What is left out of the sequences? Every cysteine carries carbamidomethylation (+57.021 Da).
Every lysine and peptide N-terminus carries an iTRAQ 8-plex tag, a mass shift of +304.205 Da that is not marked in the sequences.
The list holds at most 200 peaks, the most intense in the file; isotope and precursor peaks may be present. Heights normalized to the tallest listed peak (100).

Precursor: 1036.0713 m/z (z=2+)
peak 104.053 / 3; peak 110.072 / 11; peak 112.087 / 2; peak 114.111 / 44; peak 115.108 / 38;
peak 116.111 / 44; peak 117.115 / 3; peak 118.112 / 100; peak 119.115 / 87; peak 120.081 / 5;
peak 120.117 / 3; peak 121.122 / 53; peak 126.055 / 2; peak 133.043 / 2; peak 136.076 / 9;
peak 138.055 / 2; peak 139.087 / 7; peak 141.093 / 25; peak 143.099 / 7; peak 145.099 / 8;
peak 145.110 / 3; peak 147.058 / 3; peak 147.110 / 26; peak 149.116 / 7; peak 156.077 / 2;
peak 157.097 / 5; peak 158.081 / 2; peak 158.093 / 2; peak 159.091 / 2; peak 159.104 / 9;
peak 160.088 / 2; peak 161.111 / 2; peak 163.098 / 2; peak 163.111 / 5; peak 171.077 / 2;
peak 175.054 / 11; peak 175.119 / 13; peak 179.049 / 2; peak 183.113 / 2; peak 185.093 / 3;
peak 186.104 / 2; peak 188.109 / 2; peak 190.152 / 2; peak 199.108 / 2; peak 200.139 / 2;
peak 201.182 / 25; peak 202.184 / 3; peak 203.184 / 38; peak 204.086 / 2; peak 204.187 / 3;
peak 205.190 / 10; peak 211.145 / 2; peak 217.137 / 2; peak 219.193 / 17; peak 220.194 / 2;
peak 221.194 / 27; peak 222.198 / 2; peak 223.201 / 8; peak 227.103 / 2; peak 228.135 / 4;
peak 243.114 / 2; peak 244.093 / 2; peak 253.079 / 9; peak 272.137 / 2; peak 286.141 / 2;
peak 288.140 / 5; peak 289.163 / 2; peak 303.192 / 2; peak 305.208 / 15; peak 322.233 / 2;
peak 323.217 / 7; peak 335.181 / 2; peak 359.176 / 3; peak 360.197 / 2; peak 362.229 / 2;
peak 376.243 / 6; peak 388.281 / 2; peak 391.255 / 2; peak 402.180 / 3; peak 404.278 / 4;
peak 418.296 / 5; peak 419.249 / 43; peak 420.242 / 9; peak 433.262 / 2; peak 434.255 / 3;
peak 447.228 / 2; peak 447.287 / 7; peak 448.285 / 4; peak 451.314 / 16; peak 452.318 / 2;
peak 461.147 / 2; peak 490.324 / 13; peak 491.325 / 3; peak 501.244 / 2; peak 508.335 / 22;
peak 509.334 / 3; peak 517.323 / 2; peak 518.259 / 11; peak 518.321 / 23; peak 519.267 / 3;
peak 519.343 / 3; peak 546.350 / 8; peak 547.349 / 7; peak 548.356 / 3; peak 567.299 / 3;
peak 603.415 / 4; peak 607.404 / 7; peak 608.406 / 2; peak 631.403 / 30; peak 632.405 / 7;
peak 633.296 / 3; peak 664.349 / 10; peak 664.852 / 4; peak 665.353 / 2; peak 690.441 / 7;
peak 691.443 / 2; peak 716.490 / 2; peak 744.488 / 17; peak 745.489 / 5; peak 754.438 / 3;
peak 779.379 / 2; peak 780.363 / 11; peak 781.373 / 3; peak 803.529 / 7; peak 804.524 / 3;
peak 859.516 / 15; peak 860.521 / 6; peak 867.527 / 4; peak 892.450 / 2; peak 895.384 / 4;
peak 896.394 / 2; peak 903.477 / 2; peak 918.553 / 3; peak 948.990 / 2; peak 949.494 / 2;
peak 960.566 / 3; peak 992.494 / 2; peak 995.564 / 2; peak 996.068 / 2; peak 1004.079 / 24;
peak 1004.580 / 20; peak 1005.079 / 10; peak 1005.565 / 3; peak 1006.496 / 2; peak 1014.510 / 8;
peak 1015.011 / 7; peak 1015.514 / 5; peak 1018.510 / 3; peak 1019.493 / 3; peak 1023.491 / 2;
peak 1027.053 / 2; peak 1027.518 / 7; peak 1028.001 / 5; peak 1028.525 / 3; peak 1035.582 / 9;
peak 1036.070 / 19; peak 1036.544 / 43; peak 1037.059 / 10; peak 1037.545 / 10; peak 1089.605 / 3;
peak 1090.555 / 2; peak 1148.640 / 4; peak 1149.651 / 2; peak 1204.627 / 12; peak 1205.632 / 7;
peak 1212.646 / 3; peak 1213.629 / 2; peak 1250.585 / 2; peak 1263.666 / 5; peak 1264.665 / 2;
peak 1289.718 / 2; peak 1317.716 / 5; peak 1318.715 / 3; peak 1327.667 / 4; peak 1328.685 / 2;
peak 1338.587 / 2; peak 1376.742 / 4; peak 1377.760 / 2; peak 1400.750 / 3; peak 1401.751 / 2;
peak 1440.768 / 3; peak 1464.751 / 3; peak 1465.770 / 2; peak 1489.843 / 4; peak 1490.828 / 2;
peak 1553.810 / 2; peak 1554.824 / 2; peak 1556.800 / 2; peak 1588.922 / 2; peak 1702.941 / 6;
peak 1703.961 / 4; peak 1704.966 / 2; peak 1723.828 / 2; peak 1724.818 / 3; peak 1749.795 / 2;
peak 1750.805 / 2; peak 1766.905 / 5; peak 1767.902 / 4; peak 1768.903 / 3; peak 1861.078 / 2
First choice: NVLIDTEDIM[+15.9949]VGK, probability 90%
Chemical formula: C76[13C]14H155N21[15N]2O29S
Theoretical neutral mass: 2070.1492 Da
Error: -10.2 ppm
Cleavages seen: 12 of 12
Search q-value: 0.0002
Protein: VCBS repeat-containing protein (C7M84_000906, A0A423TV85)
Location: 399-411
Taxon: Penaeus vannamei
Stretches of unproven order: none
Fragment assignments:
118.112  tag reporter
119.115  tag reporter
121.122  tag reporter
114.111  tag reporter
116.111  tag reporter
419.249  b1
115.108  tag reporter
631.403  b3
1004.079  p-CH4SO^2
518.321  b2
508.335  y2
1004.580  p-CH4SO^2 iso1
744.488  b4
451.314  y1
859.516  b5
490.324  a2
1204.627  b8
1005.079  p-CH4SO^2 iso2
664.349  y9^2
632.405  b3 iso1
607.404  y3
1205.632  b8 iso1
690.441  y4-CH4SO
803.529  y5-CH4SO
860.521  b5 iso1
1263.666  y9-CH4SO
745.489  b4 iso1
1317.716  b9
1148.640  y8-CH4SO
1327.667  y9
664.852  y9^2 iso1
1489.843  y11-CH4SO
867.527  y5
603.415  a3
509.334  y2 iso1
1318.715  b9 iso1
120.117  tag reporter
1089.605  b7
1212.646  y8
1400.750  b10-CH4SO
754.438  y4
918.553  y6-CH4SO
1440.768  y10
491.325  a2 iso1
1464.751  b10
117.115  tag reporter
104.053  imm. M
960.566  b6
1027.053  p-H2O^2
1149.651  y8-CH4SO iso1
691.443  y4-CH4SO iso1
391.255  a1
665.353  y9^2 iso2
1264.665  y9-CH4SO iso1
452.318  y1 iso1
716.490  a4
1553.810  y11
1289.718  a9
1401.751  b10-CH4SO iso1
608.406  y3 iso1
1554.824  y11 iso1
461.147  internal-DTED

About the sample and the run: The sample derives from Penaeus vannamei. The sample: material: hepatopancreas; treatment: white spot syndrome virus infection; time: 12 h post infection. enzyme=trypsin. Instrument | Q Exactive HF.